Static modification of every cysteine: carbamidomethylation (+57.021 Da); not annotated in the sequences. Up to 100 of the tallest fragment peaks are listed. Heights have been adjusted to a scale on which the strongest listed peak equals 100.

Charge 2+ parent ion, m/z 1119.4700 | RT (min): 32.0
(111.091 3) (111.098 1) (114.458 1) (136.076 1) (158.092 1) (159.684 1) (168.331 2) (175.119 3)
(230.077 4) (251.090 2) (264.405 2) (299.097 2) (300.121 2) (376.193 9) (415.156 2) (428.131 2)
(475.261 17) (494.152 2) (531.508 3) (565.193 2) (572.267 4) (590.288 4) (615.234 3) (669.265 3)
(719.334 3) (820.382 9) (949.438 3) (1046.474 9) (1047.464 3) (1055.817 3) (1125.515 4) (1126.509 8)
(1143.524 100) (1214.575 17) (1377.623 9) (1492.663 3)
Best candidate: NDSETAENYAPPETEDVSNR
Probability correct: 0.99
Modified residues: none; Calculated mass: 2236.9356 Da; Mass error: -4.5 ppm; Bonds covered: 11 of 19; Neutral mass: 2236.925 Da
Interpreted peaks: [(175.119, "y1 +R"), (376.193, "y3 +SN"), (475.261, "y4 +V"), (590.288, "y5 +D"), (719.334, "y6 +E"), (820.382, "y7 +T"), (1046.474, "y9 +PE"), (1143.524, "y10 +P"), (572.267, "y10++"), (1214.575, "y11 +A"), (1377.623, "y12 +Y"), (230.077, "b2 +ND"), (158.092, "y1-NH3"), (1125.515, "y10-H2O"), (1126.509, "y10-NH3"), (299.097, "b3-H2O"), (136.076, "imm(Y)")]

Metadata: Taxonomy: Homo sapiens. Dissociation method: HCD.